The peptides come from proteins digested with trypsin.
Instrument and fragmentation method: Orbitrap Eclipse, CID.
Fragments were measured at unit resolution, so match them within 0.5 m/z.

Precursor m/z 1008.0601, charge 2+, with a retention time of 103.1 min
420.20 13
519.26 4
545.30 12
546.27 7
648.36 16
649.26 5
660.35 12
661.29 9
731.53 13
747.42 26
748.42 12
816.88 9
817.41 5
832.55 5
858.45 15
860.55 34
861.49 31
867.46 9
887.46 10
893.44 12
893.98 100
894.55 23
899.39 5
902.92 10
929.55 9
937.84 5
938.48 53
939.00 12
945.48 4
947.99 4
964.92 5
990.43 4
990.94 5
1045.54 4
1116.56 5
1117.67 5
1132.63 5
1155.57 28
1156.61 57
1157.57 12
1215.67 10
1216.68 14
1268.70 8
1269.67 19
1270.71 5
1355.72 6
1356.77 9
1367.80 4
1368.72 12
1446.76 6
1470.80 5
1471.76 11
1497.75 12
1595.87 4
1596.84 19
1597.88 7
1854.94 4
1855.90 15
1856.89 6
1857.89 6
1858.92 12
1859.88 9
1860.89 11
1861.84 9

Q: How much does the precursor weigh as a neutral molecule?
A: Applying (m/z − 1.00728) × 2 yields 2014.106 Da.

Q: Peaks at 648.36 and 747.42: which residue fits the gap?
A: It works out to 99.06, which fits valine (V) (residue mass 99.07).

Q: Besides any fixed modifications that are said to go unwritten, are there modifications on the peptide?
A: Yes. Reportable: a TMTpro tag on the N-terminus.

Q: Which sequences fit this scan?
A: (+304.21)-DVEVIPLAVDDLWAR
Assignment confidence: 99%

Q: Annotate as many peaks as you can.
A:
545.30,y4+
660.35,y5+
945.48,y8+
1155.57,y10+
1268.70,y11+
1367.80,y12+
1595.87,y14+
420.20,b1+
519.26,b2+
648.36,b3+
747.42,b4+
860.55,b5+
1355.72,b10+
1470.80,b11+
832.55,a5+
929.55,a6+
649.26,b3+ M+1
748.42,b4+ M+1

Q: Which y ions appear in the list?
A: y4, y5, y8, y10, y11, y12 and y14.

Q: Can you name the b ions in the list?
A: b1, b2, b3, b4, b5, b10 and b11.

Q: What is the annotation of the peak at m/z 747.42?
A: The identity of the m/z 747.42 peak is b4+: the first 4 residues (DVEV), charge 1+.

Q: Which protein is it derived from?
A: Agmatine deiminase (KY5_6821c, A0A291QJE0), residues 116 to 130.